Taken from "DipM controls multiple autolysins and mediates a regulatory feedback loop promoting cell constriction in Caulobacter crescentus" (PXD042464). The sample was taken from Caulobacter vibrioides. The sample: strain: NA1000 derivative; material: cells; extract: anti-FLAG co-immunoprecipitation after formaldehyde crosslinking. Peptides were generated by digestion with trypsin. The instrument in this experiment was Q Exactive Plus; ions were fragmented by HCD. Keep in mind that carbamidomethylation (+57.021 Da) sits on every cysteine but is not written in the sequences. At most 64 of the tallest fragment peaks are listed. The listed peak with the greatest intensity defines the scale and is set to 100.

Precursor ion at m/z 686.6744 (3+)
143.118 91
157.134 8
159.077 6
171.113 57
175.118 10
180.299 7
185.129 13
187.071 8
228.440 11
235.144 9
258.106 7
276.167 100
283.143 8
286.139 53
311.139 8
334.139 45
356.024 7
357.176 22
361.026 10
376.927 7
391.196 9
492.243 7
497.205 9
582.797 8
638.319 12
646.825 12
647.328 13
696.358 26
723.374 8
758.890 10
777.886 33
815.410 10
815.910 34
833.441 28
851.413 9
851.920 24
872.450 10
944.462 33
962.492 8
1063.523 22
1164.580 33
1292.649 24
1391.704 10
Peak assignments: 143.12 (a2), 159.08 (internal DA-CO), 171.11 (b2), 175.12 (y1), 187.07 (internal DA), 276.17 (y2), 283.14 (internal FY-CO), 286.14 (b3), 311.14 (internal FY), 334.14 (internal DAF), 357.18 (b4), 391.20 (y3), 492.24 (y4), 497.21 (internal DAFY), 582.80 (y11²⁺), 638.32 (y12-NH3²⁺), 646.83 (y12²⁺), 647.33 (y12²⁺+i), 696.36 (y13²⁺), 777.89 (y14²⁺), 833.44 (y8), 851.41 (y15²⁺), 944.46 (y17²⁺), 962.49 (y9), 1063.52 (y10), 1164.58 (y11), 1292.65 (y12), 1391.70 (y13)
Suggested sequence: AVDAFYVQTTEGGKVTDTR 0.99
Molecular formula: C89H140N24O32 | Theoretical neutral mass: 2057.0065 Da | Share of listed intensity explained: 80% | Bonds covered: 14 of 18 | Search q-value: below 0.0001 | From protein: Bifunctional uridylyltransferase/uridylyl-removing enzyme (glnD, B8GWX0) | Organism: Caulobacter vibrioides | Precursor neutral mass: 2057.001 Da | Residues the ladder does not order: A1-V2, G12-V15